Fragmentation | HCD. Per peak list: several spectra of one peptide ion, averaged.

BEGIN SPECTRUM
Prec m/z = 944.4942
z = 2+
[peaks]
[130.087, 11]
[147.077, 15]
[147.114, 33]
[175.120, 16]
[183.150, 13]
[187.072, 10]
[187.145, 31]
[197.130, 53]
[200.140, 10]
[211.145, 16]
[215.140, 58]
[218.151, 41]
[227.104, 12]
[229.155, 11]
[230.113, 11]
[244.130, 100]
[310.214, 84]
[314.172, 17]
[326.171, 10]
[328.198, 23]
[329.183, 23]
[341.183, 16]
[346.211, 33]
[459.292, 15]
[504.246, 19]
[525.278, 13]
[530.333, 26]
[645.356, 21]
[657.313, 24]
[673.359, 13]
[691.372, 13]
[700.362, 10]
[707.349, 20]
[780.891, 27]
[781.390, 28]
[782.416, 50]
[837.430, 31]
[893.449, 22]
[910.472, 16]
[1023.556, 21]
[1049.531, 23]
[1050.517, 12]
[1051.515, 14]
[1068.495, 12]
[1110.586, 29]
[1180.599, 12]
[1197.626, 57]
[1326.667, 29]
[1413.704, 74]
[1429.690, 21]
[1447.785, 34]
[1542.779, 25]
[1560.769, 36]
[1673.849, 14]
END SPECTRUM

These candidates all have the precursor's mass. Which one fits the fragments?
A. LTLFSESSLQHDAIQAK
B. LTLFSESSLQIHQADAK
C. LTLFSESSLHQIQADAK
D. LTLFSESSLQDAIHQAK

Result: A, LTLFSESSLQHDAIQAK.

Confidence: 99%
Fragment annotation: y1 (147.114); y2 (218.151); y3 (346.211); y4 (459.292); y5 (530.333); y6 (645.356); y7 (782.416); y8 (910.472); y9 (1023.556); y10 (1110.586); y11 (1197.626); y12 (1326.667); y13 (1413.704); y13^2 (707.349); y14 (1560.769); y14^2 (780.891); y15 (1673.849); y15^2 (837.430); b2 (215.140); b6 (691.372); b13 (1429.690); b14 (1542.779); y1-17 (130.087); y2-18 (200.140); y3-18 (328.198); y3-17 (329.183); y8-17 (893.449); y11-17 (1180.599); b2-18 (197.130); b3-18 (310.214); b6-18 (673.359); a2 (187.145); int(DA) (187.072); y14^2 iso1 (781.390)